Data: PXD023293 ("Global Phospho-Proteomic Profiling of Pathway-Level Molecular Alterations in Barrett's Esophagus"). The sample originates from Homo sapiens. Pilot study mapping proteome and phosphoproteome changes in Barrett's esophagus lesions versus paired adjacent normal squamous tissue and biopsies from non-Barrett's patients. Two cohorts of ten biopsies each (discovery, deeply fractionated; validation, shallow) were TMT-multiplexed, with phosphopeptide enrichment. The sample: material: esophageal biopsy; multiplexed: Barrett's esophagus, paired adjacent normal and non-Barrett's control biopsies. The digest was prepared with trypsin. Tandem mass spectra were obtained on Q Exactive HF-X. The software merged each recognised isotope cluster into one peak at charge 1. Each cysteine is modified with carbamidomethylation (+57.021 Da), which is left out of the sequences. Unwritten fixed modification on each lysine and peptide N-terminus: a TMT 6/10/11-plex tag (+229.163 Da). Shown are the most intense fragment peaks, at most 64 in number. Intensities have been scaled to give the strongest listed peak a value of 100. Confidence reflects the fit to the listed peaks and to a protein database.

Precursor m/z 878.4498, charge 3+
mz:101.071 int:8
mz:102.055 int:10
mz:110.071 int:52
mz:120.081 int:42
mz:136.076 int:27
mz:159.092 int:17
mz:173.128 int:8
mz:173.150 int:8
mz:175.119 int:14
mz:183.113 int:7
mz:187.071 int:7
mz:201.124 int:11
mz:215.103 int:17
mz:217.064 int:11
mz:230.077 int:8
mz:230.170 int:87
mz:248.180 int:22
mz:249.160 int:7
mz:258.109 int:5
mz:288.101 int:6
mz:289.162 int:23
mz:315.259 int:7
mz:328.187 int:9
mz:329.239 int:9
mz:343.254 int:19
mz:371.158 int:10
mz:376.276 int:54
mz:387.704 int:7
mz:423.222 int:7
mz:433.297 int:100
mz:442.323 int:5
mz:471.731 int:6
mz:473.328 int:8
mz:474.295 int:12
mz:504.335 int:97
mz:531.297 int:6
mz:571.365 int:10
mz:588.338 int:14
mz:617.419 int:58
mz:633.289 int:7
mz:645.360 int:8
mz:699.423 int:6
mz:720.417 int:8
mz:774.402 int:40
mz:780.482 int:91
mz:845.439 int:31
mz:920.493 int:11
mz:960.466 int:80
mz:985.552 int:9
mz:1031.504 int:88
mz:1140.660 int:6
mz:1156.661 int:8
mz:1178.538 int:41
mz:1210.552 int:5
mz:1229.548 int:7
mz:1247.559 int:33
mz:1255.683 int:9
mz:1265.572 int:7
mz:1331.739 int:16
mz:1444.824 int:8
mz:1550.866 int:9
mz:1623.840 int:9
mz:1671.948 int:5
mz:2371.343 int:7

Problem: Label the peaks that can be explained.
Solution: [(376.276, "y1 +K"), (433.297, "y2 +G"), (504.335, "y3 +A"), (617.419, "y4 +I"), (780.482, "y5 +Y"), (1140.660, "y9"), (1255.683, "y10 +D"), (343.254, "b1 +I"), (474.295, "b2 +M"), (588.338, "b3 +N"), (645.360, "b4 +G"), (774.402, "b5 +E"), (845.439, "b6 +A"), (960.466, "b7 +D"), (1031.504, "b8 +A"), (1178.538, "b9 +M[Oxidation]"), (1265.572, "b10 +S"), (1247.559, "b10-H2O"), (315.259, "a1"), (173.128, "int. SL-CO"), (183.113, "int. SL-H2O"), (187.071, "int. GE"), (201.124, "int. SL"), (230.077, "int. DGG"), (258.109, "int. GEA"), (102.055, "imm. E"), (120.081, "imm. F"), (136.076, "imm. Y"), (230.170, "whole tag")]

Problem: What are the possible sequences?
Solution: IMNGEADAM[Oxidation]SLDGGFVYIAGK [99%]